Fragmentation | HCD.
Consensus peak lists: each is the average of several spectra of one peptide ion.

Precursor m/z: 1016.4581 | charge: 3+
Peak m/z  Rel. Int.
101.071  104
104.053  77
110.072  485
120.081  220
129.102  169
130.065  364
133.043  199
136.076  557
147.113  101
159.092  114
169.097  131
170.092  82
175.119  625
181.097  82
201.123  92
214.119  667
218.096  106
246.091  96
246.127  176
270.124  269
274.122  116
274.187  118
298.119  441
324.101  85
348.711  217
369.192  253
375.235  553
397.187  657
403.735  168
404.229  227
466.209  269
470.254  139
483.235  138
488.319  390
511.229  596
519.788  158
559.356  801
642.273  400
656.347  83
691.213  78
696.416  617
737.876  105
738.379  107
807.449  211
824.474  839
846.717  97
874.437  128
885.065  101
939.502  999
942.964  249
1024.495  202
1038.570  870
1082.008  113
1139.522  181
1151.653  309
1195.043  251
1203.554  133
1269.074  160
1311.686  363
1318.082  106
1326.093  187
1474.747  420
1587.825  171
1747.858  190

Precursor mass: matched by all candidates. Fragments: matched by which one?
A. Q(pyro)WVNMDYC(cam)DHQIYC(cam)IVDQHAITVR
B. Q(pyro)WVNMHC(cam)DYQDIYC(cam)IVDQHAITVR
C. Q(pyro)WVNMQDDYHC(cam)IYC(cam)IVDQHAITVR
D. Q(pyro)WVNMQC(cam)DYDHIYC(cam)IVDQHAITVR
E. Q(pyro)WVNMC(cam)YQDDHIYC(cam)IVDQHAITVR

Answer C: Q(pyro)WVNMQDDYHC(cam)IYC(cam)IVDQHAITVR. A count of matched b and y ions gives 25 for A, 25 for B, 31 for C, 26 for D and 25 for E.

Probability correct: 0.99
Fragment ions:
mz,ion
101.071,imm(Q)
104.053,imm(M)
110.072,imm(H)
133.043,imm(C(cam))
136.076,imm(Y)
159.092,imm(W)
175.119,y1
201.123,internal TV
214.119,internal VN
218.096,internal NM-CO
246.091,internal NM
246.127,internal C(cam)I-CO
270.124,a2
274.122,internal C(cam)I
274.187,y2
298.119,b2
324.101,internal YC(cam)
348.711,y6(2+)
369.192,a3
375.235,y3
397.187,b3
403.735,y7-H2O(2+)
404.229,y7-NH3(2+)
470.254,y8(2+)
483.235,a4
488.319,y4
511.229,b4
519.788,y9(2+)
559.356,y5
642.273,b5
656.347,y11(2+)
696.416,y6
737.876,y12(2+)
738.379,y12(2+) iso1
807.449,y7-NH3
824.474,y7
874.437,y14(2+)
939.502,y8
942.964,y15(2+)
1024.495,y16(2+)
1038.570,y9
1082.008,y17(2+)
1139.522,y18(2+)
1151.653,y10
1195.043,y19-NH3(2+)
1203.554,y19(2+)
1269.074,y20(2+)
1311.686,y11
1326.093,y21(2+)
1474.747,y12
1587.825,y13
1747.858,y14